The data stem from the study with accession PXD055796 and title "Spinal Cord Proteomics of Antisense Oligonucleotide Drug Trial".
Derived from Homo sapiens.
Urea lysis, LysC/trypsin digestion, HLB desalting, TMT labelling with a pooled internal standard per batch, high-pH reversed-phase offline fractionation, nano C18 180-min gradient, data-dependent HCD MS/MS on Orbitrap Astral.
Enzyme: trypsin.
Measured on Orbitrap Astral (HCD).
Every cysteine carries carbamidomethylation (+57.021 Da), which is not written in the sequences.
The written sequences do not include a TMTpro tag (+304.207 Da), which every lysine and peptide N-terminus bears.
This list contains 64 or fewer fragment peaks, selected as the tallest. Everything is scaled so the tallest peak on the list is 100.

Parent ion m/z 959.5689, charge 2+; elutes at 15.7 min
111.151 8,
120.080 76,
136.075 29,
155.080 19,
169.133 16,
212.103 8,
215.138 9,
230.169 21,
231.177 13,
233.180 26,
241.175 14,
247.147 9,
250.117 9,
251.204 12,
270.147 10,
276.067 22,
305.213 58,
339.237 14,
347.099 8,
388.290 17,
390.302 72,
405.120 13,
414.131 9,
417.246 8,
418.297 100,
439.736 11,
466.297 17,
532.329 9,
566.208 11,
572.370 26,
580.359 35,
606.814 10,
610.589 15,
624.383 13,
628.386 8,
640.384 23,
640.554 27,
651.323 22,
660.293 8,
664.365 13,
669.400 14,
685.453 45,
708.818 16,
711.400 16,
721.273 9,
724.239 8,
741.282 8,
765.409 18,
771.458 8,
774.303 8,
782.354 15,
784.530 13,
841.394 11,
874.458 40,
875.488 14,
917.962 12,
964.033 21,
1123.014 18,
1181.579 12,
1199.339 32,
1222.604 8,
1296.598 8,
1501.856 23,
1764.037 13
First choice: LPGLVFLYMEK
Confidence in the match: high
Modifications: only the fixed ones; Chemical formula: C80[13C]14H150N14[15N]4O21S; Theoretical neutral mass: 1917.1295 Da; Precursor error: -3.2 ppm; Intensity explained: 41%; Bond coverage: 6 of 10; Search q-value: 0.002; Neutral mass: 1917.123 Da; Residues the ladder does not order: P2-G3, V5-L7, E10-K11
Annotated peaks:
111.151 8 <unknown>,
120.080 76 <immonium F>,
136.075 29 <immonium Y>,
155.080 19 <unknown>,
169.133 16 <unknown>,
212.103 8 <unknown>,
215.138 9 <unknown>,
230.169 21 <unknown>,
231.177 13 <unknown>,
233.180 26 <unknown>,
241.175 14 <unknown>,
247.147 9 <unknown>,
250.117 9 <unknown>,
251.204 12 <unknown>,
270.147 10 <unknown>,
276.067 22 <unknown>,
305.213 58 <intact tag>,
339.237 14 <unknown>,
347.099 8 <unknown>,
388.290 17 <unknown>,
390.302 72 <a1>,
405.120 13 <unknown>,
414.131 9 <unknown>,
417.246 8 <internal-GLVF>,
418.297 100 <b1>,
439.736 11 <unknown>,
466.297 17 <unknown>,
532.329 9 <unknown>,
566.208 11 <unknown>,
572.370 26 <b3>,
580.359 35 <y2>,
606.814 10 <unknown>,
610.589 15 <unknown>,
624.383 13 <unknown>,
628.386 8 <unknown>,
640.384 23 <unknown>,
640.554 27 <unknown>,
651.323 22 <unknown>,
660.293 8 <unknown>,
664.365 13 <unknown>,
669.400 14 <unknown>,
685.453 45 <b4>,
708.818 16 <unknown>,
711.400 16 <y3>,
721.273 9 <unknown>,
724.239 8 <unknown>,
741.282 8 <unknown>,
765.409 18 <unknown>,
771.458 8 <unknown>,
774.303 8 <unknown>,
782.354 15 <unknown>,
784.530 13 <unknown>,
841.394 11 <unknown>,
874.458 40 <y4>,
875.488 14 <unknown>,
917.962 12 <unknown>,
964.033 21 <unknown>,
1123.014 18 <unknown>,
1181.579 12 <unknown>,
1199.339 32 <unknown>,
1222.604 8 <unknown>,
1296.598 8 <unknown>,
1501.856 23 <unknown>,
1764.037 13 <unknown>